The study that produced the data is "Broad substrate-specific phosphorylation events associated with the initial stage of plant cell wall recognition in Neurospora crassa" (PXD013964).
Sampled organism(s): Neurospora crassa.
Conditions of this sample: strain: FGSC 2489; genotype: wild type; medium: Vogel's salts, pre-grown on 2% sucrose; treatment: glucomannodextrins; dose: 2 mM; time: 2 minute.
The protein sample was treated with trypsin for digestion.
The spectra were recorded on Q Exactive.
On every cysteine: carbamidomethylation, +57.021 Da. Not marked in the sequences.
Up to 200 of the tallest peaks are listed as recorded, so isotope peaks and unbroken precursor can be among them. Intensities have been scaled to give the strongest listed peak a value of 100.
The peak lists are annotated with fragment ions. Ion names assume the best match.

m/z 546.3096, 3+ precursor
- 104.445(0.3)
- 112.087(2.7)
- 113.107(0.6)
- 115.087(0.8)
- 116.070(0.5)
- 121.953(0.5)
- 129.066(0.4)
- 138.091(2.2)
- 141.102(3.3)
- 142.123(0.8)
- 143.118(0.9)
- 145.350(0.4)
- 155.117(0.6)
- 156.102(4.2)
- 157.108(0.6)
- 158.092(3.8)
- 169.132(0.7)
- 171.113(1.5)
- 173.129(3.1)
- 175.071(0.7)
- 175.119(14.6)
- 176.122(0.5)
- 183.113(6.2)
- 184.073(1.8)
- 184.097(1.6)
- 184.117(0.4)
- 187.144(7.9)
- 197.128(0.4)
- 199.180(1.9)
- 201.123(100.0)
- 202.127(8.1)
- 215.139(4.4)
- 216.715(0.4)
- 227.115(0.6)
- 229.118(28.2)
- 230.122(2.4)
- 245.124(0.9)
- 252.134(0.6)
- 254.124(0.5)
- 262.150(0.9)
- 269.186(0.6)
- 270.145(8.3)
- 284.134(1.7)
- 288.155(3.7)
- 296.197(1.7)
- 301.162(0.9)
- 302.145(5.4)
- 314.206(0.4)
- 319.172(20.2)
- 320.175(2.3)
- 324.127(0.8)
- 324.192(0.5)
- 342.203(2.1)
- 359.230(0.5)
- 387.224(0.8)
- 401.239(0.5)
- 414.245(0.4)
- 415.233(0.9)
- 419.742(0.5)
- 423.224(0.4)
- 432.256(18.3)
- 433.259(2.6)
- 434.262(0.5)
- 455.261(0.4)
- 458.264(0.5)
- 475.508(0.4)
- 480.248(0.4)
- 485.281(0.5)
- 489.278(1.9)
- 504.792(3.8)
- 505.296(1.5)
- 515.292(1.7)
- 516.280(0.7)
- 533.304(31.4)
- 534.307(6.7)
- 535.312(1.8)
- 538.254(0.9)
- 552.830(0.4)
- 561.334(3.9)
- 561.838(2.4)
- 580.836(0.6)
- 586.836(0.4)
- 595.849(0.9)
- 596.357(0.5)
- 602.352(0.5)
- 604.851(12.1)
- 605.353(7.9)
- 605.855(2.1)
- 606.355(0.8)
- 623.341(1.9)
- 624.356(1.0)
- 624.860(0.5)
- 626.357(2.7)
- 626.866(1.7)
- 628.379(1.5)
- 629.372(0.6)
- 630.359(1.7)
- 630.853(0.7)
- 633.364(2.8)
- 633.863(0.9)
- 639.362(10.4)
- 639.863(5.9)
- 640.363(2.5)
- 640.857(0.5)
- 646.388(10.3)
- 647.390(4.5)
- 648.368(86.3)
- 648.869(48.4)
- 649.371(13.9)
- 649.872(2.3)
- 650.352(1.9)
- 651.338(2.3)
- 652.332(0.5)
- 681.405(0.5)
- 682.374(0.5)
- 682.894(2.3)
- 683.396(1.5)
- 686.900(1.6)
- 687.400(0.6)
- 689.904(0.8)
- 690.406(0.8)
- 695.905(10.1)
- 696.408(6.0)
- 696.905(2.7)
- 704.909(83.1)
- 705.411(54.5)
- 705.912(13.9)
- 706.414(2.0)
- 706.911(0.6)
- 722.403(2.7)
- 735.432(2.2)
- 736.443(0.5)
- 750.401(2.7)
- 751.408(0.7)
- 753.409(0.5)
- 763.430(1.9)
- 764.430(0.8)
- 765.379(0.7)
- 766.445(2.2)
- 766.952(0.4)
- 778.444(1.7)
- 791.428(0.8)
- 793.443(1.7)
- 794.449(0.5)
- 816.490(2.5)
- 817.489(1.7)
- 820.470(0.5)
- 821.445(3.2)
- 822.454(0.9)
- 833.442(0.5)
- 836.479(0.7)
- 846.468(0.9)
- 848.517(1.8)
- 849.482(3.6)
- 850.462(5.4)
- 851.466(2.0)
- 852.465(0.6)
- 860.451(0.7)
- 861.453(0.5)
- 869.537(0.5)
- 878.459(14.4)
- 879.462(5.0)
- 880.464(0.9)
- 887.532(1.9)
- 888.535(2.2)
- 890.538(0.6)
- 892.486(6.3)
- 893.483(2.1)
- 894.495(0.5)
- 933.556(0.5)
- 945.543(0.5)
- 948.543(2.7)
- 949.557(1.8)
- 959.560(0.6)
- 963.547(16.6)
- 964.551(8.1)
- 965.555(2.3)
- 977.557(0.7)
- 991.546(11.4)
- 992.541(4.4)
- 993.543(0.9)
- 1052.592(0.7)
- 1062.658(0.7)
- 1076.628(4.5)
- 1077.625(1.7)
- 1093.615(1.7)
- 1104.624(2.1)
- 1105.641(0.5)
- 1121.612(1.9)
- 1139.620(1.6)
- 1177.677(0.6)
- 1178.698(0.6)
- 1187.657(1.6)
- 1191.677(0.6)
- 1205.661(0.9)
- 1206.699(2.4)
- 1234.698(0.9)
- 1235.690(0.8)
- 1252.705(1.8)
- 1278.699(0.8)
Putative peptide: no confident match
Observed mass: 1635.907 Da